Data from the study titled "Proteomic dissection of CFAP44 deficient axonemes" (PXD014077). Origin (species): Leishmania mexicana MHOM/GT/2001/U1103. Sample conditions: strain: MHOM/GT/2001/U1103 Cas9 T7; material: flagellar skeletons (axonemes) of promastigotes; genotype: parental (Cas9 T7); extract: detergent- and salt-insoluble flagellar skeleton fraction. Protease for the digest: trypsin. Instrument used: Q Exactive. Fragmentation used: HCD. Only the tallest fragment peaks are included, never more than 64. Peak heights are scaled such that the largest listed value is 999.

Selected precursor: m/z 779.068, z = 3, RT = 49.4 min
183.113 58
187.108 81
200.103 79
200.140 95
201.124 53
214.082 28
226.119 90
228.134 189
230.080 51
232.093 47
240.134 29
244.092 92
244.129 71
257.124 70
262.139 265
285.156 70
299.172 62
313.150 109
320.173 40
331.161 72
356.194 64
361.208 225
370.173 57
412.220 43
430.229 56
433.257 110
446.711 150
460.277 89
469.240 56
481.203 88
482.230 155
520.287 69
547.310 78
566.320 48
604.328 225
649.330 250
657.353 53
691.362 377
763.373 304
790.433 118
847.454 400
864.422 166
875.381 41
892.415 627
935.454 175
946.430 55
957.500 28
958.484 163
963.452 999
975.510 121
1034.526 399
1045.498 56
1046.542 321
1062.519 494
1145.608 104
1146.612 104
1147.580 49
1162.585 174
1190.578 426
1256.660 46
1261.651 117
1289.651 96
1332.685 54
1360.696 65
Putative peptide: RYLSENEAVQVAQGVSGSVVDK, secure
PTMs: none; Intensity explained: 92%; Bonds covered: 19 of 21; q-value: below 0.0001; From protein: Inosine-5'-monophosphate dehydrogenase (LMXM_19_1560, E9ASA9); Location: 425-446; Residues the ladder does not order: R1-Y2, D21-K22
Peaks accounted for: 183.11 -> internal LS-H2O; 187.11 -> internal VS; 200.10 -> internal AQ; 200.14 -> internal VQ-CO; 201.12 -> internal LS; 214.08 -> internal SGS-H2O; 228.13 -> internal VQ; 232.09 -> internal SGS; 244.09 -> internal EN; 244.13 -> y(2)-H2O+; 257.12 -> internal AQG; 262.14 -> y(2)+; 285.16 -> internal QGV; 299.17 -> internal AVQ; 320.17 -> b(2)+; 331.16 -> internal VSGS; 356.19 -> internal VAQG; 361.21 -> y(3)+; 433.26 -> b(3)+; 446.71 -> b(7)++; 460.28 -> y(4)+; 482.23 -> b(8)++; 520.29 -> b(4)+; 547.31 -> y(5)+; 604.33 -> y(6)+; 649.33 -> b(5)+; 691.36 -> y(7)+; 763.37 -> b(6)+; 790.43 -> y(8)+; 847.45 -> y(9)+; 864.42 -> a(7)+; 875.38 -> b(7)-NH3+; 892.42 -> b(7)+; 935.45 -> a(8)+; 946.43 -> b(8)-NH3+; 957.50 -> y(10)-H2O+; 958.48 -> y(10)-NH3+; 963.45 -> b(8)+; 975.51 -> y(10)+; 1034.53 -> a(9)+; 1045.50 -> b(9)-NH3+; 1046.54 -> y(11)+; 1062.52 -> b(9)+; 1145.61 -> y(12)+; 1146.61 -> y(12)+ M+1; 1162.59 -> a(10)+; 1190.58 -> b(10)+; 1261.65 -> a(11)+; 1289.65 -> b(11)+; 1332.69 -> a(12)+; 1360.70 -> b(12)+